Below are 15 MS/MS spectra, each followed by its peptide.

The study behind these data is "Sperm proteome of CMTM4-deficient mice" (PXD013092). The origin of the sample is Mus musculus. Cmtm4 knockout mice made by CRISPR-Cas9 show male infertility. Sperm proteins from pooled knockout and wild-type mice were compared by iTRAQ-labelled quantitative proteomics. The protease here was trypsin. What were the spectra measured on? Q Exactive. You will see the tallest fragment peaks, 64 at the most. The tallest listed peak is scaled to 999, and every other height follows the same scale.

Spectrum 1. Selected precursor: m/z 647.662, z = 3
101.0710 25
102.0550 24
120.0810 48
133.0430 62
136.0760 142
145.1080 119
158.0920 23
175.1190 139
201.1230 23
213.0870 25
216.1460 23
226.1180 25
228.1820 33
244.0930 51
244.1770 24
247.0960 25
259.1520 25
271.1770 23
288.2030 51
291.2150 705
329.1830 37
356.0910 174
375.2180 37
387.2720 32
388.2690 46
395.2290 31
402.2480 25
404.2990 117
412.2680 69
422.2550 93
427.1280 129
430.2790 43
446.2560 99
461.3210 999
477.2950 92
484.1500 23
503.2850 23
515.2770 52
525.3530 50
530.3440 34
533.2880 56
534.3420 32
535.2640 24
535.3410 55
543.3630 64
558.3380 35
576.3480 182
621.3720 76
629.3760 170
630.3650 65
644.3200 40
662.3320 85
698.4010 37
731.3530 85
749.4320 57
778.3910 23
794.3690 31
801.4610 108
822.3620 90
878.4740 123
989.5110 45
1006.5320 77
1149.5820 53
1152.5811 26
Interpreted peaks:
175.12: y1
288.20: y2
387.27: y3
534.34: y4
621.37: y5
749.43: y6
878.47: y7
1006.53: y8
244.18: b1
375.22: b2
446.26: b3
533.29: b4
662.33: b5
822.36: b6
158.09: y1-NH3
271.18: y2-NH3
989.51: y8-NH3
515.28: b4-H2O
644.32: b5-H2O
794.37: a6
101.07: imm Q
102.06: imm E
120.08: imm F
133.04: imm C(cam)
145.11: whole tag
Peptide call: (+144.10)-VMASEC(+57.02)IQEQSFVIR (confidence 99%)

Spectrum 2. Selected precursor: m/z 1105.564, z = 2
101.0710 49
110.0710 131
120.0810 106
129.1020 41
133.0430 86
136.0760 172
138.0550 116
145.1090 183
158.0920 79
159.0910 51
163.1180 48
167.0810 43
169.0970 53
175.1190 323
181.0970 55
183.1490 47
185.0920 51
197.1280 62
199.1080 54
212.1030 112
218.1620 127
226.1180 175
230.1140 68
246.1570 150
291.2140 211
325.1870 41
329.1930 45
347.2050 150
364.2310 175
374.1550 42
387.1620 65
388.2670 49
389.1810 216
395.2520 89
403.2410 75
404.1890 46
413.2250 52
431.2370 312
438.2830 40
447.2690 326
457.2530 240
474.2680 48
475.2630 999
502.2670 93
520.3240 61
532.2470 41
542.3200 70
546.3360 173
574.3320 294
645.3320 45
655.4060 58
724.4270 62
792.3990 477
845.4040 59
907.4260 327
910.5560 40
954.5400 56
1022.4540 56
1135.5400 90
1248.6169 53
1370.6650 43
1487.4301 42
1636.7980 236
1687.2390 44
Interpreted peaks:
175.12: y1
404.19: y3
532.25: y4
645.33: y5
792.40: y6
907.43: y7
1022.45: y8
1135.54: y9
1248.62: y10
1636.80: y13
246.16: b1
347.21: b2
475.26: b3
574.33: b4
158.09: y1-NH3
387.16: y3-NH3
329.19: b2-H2O
457.25: b3-H2O
218.16: a1
447.27: a3
546.34: a4
197.13: internal VP
212.10: internal TQ-H2O
226.12: internal PQ
230.11: internal TQ
325.19: internal QVP
389.18: internal PQY
502.27: internal PQYI
101.07: imm Q
120.08: imm F
136.08: imm Y
145.11: whole tag
Peptide call: (+144.10)-TTQVPQYILDDFIQNDR (confidence 99%)

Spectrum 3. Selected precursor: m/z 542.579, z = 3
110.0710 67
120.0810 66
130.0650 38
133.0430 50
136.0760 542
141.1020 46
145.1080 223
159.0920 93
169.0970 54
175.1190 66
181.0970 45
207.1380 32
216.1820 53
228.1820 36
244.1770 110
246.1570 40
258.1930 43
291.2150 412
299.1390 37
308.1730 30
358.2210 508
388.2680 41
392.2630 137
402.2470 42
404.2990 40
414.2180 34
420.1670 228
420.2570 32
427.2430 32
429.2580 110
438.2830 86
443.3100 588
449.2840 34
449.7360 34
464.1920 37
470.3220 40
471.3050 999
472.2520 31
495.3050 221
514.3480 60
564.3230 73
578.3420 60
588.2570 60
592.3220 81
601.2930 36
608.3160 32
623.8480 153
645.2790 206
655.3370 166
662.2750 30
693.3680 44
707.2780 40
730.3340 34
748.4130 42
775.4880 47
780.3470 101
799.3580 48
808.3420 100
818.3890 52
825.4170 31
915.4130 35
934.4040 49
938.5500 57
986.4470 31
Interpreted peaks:
291.22: y1
438.28: y2
495.31: y3
655.34: y4
420.17: b2
588.26: b4
645.28: b5
808.34: b6
780.35: a6
120.08: imm F
133.04: imm C(cam)
136.08: imm Y
145.11: whole tag
Peptide call: (+144.10)-C(+57.02)DPAGYYC(+57.02)GFK(+144.10) (confidence 99%)

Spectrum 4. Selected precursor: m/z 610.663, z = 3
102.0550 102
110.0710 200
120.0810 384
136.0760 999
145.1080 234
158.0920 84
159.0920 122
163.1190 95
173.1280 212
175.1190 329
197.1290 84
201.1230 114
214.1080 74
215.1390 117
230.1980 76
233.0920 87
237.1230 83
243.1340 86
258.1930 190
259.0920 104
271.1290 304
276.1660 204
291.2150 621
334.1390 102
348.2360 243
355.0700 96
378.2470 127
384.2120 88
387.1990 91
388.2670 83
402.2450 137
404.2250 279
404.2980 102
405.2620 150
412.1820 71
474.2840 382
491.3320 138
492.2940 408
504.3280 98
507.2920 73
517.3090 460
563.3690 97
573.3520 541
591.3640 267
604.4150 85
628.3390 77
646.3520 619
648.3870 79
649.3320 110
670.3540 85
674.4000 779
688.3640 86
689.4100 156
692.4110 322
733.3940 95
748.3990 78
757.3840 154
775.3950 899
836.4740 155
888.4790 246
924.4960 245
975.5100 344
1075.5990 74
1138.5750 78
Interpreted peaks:
175.12: y1
276.17: y2
404.23: y3
517.31: y4
646.35: y5
775.40: y6
888.48: y7
975.51: y8
1138.58: y9
258.19: b1
405.26: b2
492.29: b3
591.36: b4
692.41: b5
158.09: y1-NH3
387.20: y3-NH3
628.34: y5-H2O
757.38: y6-H2O
474.28: b3-H2O
573.35: b4-H2O
674.40: b5-H2O
924.50: b7-H2O
230.20: a1
563.37: a4
173.13: internal VT-CO
201.12: internal VT
215.14: internal LE-CO
243.13: internal LE
259.09: internal EE
102.06: imm E
120.08: imm F
136.08: imm Y
145.11: whole tag
Peptide call: (+144.10)-IFSVTYSLEELQTR (confidence 99%)

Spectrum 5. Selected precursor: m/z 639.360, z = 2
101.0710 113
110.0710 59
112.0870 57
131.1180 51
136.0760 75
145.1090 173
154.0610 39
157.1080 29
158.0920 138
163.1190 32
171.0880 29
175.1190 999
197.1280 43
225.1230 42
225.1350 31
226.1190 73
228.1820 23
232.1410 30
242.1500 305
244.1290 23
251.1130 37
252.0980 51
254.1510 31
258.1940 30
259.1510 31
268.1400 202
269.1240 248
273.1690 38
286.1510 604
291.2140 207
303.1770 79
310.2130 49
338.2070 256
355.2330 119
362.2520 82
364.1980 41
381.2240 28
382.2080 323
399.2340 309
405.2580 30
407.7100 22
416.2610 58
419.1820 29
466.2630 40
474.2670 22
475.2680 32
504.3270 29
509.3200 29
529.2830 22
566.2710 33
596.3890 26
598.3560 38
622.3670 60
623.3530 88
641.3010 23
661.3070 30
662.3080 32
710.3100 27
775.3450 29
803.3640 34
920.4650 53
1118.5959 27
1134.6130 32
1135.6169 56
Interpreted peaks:
291.21: y1
405.26: y2
504.33: y3
259.15: b1
419.18: b2
661.31: b4
145.11: whole tag
Peptide call: (+144.10)-NC(+57.02)IEIVNK(+144.10) (confidence 90%)

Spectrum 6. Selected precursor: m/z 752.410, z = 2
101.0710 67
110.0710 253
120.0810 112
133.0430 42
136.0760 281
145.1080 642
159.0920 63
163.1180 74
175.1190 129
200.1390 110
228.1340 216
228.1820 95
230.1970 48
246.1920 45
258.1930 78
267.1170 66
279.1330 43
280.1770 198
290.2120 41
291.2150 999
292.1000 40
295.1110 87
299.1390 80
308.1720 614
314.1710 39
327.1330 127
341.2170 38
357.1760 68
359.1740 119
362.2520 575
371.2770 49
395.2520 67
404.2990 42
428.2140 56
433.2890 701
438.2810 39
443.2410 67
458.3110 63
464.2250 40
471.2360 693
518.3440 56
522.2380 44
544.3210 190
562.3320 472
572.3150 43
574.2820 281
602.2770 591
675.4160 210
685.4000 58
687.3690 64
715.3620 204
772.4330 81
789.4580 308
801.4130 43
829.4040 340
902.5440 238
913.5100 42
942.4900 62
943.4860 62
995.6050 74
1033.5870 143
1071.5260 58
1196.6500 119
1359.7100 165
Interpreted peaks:
291.22: y1
362.25: y2
433.29: y3
562.33: y4
675.42: y5
789.46: y6
902.54: y7
1033.59: y8
1196.65: y9
308.17: b1
471.24: b2
602.28: b3
715.36: b4
829.40: b5
942.49: b6
1071.53: b7
544.32: y4-H2O
772.43: y6-NH3
280.18: a1
443.24: a2
574.28: a3
687.37: a4
801.41: a5
200.14: internal LN-CO
228.13: internal LN
267.12: internal YM-CO
295.11: internal YM
314.17: internal IEA
341.22: internal LNI
357.18: internal NIE
359.17: internal MLN
428.21: internal NIEA
522.24: internal YMLN
136.08: imm Y
145.11: whole tag
943.49: b6 M+1
Peptide call: (+144.10)-YYMLNIEAAK(+144.10) (confidence 99%)

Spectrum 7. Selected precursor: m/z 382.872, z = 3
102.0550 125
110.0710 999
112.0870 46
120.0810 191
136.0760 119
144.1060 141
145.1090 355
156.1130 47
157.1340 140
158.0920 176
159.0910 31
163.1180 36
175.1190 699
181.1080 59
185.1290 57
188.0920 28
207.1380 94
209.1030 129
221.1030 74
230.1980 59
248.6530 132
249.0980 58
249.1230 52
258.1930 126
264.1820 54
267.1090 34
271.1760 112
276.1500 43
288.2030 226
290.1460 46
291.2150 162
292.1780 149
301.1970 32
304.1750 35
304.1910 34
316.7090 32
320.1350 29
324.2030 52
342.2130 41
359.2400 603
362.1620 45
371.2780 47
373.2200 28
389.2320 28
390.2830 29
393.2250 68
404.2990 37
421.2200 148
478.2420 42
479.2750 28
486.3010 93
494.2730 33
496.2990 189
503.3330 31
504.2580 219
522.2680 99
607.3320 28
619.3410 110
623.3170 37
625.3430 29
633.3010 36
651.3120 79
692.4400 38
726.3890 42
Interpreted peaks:
175.12: y1
288.20: y2
359.24: y3
496.30: y4
248.65: y4²⁺
625.34: y5
726.39: y6
292.18: b1
421.22: b2
522.27: b3
651.31: b4
158.09: y1-NH3
271.18: y2-NH3
342.21: y3-NH3
479.28: y4-NH3
607.33: y5-H2O
504.26: b3-H2O
633.30: b4-H2O
264.18: a1
393.23: a2
494.27: a3
623.32: a4
157.13: internal AL-CO
181.11: internal HA-CO
185.13: internal AL
209.10: internal HA
249.10: internal EH-H2O
267.11: internal EH
102.06: imm E
110.07: imm H
112.09: imm R-NH3
120.08: imm F
145.11: whole tag
Peptide call: (+144.10)-FETEHALR (confidence 99%)

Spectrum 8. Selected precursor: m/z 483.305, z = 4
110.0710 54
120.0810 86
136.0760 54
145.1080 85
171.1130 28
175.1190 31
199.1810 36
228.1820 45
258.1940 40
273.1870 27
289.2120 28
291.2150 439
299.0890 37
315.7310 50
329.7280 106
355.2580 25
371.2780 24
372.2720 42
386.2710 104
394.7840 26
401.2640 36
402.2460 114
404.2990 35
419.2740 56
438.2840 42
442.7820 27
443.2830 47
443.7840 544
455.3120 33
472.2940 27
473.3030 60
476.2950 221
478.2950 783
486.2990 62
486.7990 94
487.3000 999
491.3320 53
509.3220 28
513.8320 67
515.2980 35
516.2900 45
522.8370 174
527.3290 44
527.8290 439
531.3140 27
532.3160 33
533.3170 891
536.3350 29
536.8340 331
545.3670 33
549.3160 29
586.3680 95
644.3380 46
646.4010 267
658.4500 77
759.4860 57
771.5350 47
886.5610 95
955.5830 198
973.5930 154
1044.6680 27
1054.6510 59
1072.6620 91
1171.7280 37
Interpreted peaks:
291.22: y1
419.27: y2
476.30: y3
533.32: y4
646.40: y5
759.49: y6
545.37: b3
273.19: b3²⁺
658.45: b4
329.73: b4²⁺
771.54: b5
386.27: b5²⁺
886.56: b6
443.78: b6²⁺
973.59: b7
487.30: b7²⁺
1072.66: b8
536.83: b8²⁺
1171.73: b9
586.37: b9²⁺
401.26: y2-H2O
402.25: y2-NH3
516.29: y4-NH3
955.58: b7-H2O
478.30: b7-H2O²⁺
1054.65: b8-H2O
527.83: b8-H2O²⁺
1044.67: a8
171.11: internal LG
145.11: whole tag
Peptide call: (+144.10)-K(+144.10)GALLDSVVILGGQK(+144.10) (confidence 99%)

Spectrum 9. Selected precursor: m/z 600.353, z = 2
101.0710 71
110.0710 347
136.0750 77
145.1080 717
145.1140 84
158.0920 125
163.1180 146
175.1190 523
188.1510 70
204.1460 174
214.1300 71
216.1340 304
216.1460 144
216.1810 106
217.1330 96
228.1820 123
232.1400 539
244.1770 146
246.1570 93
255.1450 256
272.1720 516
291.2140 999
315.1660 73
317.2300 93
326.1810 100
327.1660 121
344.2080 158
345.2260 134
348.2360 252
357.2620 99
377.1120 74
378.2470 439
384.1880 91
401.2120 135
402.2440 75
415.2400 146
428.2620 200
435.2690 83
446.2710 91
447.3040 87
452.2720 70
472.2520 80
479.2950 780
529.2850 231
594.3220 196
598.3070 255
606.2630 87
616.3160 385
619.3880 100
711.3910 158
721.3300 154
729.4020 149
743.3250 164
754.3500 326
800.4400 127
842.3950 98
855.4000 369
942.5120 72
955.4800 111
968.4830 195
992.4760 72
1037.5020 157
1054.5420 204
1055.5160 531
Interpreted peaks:
291.21: y1
348.24: y2
447.30: y3
619.39: y5
942.51: y8
452.27: b3
110.07: imm H
145.11: whole tag
Peptide call: (+144.10)-LGHEATVGK(+144.10) (confidence 90%)

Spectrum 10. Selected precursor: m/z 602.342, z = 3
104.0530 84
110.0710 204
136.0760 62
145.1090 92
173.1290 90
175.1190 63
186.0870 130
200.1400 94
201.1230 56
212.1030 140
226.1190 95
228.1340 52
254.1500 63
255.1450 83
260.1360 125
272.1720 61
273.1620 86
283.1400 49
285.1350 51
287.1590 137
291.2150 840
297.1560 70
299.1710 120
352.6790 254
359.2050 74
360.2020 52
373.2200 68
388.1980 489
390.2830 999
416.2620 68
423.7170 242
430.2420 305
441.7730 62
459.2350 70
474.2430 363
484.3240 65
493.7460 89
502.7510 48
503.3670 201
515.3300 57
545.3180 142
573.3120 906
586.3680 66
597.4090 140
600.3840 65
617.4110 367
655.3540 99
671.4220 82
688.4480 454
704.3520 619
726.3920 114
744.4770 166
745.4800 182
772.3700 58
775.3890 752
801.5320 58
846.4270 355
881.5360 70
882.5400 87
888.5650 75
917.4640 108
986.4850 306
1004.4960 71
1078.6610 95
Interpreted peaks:
291.22: y1
390.28: y2
503.37: y3
617.41: y4
688.45: y5
801.53: y6
888.57: y7
360.20: b2
474.24: b3
573.31: b4
704.35: b5
775.39: b6
846.43: b7
917.46: b8
1004.50: b9
600.38: y4-NH3
671.42: y5-NH3
986.49: b9-H2O
545.32: a4
173.13: internal SI-CO
186.09: internal AN
200.14: internal NI-CO
201.12: internal SI
228.13: internal NI
299.17: internal IAN
104.05: imm M
145.11: whole tag
Peptide call: (+144.10)-SQNVMAAASIANIVK(+144.10) (confidence 99%)

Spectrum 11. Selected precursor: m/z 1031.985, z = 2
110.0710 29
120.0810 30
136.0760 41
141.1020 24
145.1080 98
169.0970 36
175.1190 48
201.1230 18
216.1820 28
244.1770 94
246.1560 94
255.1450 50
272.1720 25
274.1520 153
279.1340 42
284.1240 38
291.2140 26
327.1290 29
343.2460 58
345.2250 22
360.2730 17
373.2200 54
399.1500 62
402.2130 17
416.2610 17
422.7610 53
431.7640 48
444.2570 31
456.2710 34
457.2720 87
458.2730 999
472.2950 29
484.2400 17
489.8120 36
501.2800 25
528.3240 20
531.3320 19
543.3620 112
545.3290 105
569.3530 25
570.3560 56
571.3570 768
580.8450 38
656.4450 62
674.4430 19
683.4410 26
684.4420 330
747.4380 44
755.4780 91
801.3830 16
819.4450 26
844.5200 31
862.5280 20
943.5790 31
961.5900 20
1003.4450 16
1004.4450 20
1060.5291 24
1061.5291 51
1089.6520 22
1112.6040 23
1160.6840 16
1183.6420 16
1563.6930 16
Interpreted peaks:
175.12: y1
272.17: y2
1060.53: y8
274.15: b1
373.22: b2
501.28: b3
801.38: b6
1003.45: b8
255.15: y2-NH3
402.21: y3-NH3
246.16: a1
345.23: a2
120.08: imm F
136.08: imm Y
145.11: whole tag
1004.45: b8 M+1
Peptide call: (+144.10)-EVQGNESDLFMSYFPR (confidence 90%)

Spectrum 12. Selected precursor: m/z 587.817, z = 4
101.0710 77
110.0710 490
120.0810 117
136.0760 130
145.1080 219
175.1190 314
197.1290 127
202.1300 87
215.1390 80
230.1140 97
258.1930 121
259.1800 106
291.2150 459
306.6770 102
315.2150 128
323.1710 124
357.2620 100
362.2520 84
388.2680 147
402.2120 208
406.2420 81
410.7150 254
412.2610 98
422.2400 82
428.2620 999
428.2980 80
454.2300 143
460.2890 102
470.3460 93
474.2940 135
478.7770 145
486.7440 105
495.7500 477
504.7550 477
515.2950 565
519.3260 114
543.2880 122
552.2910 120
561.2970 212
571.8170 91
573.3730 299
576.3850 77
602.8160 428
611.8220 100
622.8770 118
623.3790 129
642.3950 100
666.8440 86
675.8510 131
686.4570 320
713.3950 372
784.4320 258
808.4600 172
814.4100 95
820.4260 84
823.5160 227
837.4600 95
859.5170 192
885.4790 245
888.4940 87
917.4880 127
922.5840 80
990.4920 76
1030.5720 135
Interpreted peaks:
175.12: y1
428.26: y4
543.29: y5
713.40: y7
784.43: y8
885.48: y9
820.43: b5
410.72: b5²⁺
454.23: b6²⁺
504.76: b7²⁺
561.30: b8²⁺
611.82: b9²⁺
675.85: b10²⁺
990.49: b7-H2O
495.75: b7-H2O²⁺
552.29: b8-H2O²⁺
602.82: b9-H2O²⁺
666.84: b10-H2O²⁺
197.13: internal PV
215.14: internal TL
230.11: internal TQ
101.07: imm Q
145.11: whole tag
Peptide call: (+144.10)-K(+144.10)AC(+57.02)GDSTLTQITAGLDPVGR (confidence 99%)

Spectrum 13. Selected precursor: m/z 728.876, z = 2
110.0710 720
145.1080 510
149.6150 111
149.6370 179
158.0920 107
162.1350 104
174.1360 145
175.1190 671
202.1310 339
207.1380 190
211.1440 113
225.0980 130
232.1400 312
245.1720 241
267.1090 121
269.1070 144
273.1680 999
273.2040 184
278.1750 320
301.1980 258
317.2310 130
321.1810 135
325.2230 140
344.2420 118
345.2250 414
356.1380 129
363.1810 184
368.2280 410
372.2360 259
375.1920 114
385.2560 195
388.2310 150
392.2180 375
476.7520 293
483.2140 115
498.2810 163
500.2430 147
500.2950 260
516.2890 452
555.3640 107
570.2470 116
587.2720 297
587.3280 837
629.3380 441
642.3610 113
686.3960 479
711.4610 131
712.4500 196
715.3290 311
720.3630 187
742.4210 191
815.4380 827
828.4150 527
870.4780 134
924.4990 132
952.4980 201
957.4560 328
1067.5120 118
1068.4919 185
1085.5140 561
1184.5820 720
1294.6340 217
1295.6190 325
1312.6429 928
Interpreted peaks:
175.12: y1
232.14: y2
363.18: y3
500.24: y4
587.27: y5
715.33: y6
828.42: y7
957.46: y8
1085.51: y9
1184.58: y10
273.17: b1
372.24: b2
500.30: b3
629.34: b4
742.42: b5
870.48: b6
158.09: y1-NH3
483.21: y4-NH3
570.25: y5-NH3
1067.51: y9-H2O
1068.49: y9-NH3
245.17: a1
344.24: a2
720.36: precursor-NH3²⁺
225.10: internal SH
269.11: internal HM
356.14: internal SHM
110.07: imm H
145.11: whole tag
Peptide call: (+144.10)-QVQEIQSHMGR (confidence 99%)

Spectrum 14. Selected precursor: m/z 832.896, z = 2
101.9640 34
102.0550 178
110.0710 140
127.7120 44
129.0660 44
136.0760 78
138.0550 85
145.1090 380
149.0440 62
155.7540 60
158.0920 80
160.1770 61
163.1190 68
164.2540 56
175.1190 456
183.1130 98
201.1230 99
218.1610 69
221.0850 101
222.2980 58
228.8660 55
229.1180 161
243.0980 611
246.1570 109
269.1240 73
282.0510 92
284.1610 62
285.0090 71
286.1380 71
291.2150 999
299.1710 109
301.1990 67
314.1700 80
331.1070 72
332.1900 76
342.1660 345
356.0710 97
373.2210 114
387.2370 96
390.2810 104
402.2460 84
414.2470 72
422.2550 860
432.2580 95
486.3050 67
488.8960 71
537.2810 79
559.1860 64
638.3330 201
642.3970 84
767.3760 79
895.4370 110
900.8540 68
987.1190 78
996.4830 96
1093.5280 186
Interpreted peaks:
291.22: y1
422.26: y2
537.28: y3
638.33: y4
767.38: y5
895.44: y7
996.48: y8
1093.53: y9
243.10: b2
342.17: b3
314.17: a3
129.07: internal GA
201.12: internal EV-CO
229.12: internal EV
102.06: imm E
145.11: whole tag
Peptide call: (+42.01)-AEVETPTGAETDMK(+144.10) (confidence 99%)

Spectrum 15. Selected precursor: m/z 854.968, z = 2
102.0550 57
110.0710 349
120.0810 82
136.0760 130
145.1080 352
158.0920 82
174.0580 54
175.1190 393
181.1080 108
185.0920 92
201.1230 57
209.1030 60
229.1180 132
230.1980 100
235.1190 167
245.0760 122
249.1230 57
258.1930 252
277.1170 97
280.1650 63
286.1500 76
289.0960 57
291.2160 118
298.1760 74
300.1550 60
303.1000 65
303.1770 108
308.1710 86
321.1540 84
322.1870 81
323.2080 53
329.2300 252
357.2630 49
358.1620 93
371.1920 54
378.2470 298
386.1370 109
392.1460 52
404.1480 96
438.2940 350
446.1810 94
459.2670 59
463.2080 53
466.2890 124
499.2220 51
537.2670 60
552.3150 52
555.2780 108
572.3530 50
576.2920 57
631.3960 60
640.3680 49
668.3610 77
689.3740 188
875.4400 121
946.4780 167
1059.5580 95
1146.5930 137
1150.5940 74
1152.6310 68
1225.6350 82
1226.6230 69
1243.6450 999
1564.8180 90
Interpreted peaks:
175.12: y1
303.18: y2
463.21: y3
576.29: y4
689.37: y5
875.44: y7
946.48: y8
1059.56: y9
1146.59: y10
1243.65: y11
258.19: b1
329.23: b2
466.29: b3
158.09: y1-NH3
286.15: y2-NH3
446.18: y3-NH3
1225.64: y11-H2O
1226.62: y11-NH3
230.20: a1
438.29: a3
181.11: internal AH-CO
185.09: internal PS
201.12: internal SL
209.10: internal AH
235.12: internal HP
280.17: internal PSL-H2O
289.10: internal C(+57.02)Q
298.18: internal PSL
300.16: internal GEL
371.19: internal LAGE
555.28: internal PSLAGE
102.06: imm E
110.07: imm H
145.11: whole tag
Peptide call: (+144.10)-LAHPSLAGELLC(+57.02)QR (confidence 99%)